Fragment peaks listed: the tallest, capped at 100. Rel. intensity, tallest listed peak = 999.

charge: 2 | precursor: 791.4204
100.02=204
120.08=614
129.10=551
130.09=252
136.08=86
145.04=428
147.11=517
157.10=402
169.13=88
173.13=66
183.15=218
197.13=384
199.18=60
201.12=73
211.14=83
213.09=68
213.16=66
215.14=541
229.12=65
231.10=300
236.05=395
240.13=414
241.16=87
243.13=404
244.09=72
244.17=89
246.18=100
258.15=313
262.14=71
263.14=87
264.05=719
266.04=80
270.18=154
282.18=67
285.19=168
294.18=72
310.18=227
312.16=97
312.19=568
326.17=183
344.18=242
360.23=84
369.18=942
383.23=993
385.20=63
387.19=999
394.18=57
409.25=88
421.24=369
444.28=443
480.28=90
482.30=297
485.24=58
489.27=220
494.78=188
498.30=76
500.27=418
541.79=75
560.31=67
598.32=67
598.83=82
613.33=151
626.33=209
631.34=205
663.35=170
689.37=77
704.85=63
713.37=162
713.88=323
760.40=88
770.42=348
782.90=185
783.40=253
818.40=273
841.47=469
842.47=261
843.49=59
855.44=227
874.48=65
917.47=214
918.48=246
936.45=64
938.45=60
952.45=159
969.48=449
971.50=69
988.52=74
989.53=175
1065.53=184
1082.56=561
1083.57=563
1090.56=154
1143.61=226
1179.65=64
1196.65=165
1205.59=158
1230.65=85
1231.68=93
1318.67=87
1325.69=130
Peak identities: {"y1+ +K": 147.11, "y2+ +V": 246.18, "y3+ +N": 360.23, "y4+ +E": 489.27, "y5+ +H": 626.33, "y7+ +TQ": 855.44, "y8+ +N": 969.48, "y8++": 485.24, "y9+ +I": 1082.56, "y9++": 541.79, "y10++ +I": 598.32, "y12++ +TE": 713.37, "b1+ +(+43.01)-L": 157.10, "b2+ +T": 258.15, "b3+ +E": 387.19, "b4+ +I": 500.27, "y1-NH3+": 130.09, "y8-NH3+": 952.45, "y9-NH3+": 1065.53, "y12-NH3++": 704.85, "b2-H2O+": 240.13, "b3-H2O+": 369.18, "b10-NH3+": 1205.59, "a1+": 129.10, "prec-NH3++": 782.90, "internal TEI-H2O": 326.17, "internal TEI": 344.18, "y10++ isotope": 598.83, "prec-NH3++ isotope": 783.40, "y9+ isotope": 1083.57}
Possible peptides:
1. (+43.01)-LTEIINTQHENVK [confident]
Formula: C67H112N20O24
Monoisotopic mass: 1580.8158 Da
Precursor mass error: +6.6 ppm
Intensity explained: 40%
Cleavages seen: 11 of 12
From protein: Glycerol-3-phosphate dehydrogenase [NAD(+)], cytoplasmic (GPD1, P21695)
Position in protein: 50-62
Organism: Homo sapiens
Neutral mass: 1580.826 Da

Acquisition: The sample derives from Homo sapiens. Conditions of this sample: method: Q Exactive, LC-MS/MS. Proteolysis: trypsin. Fragmentation type: HCD.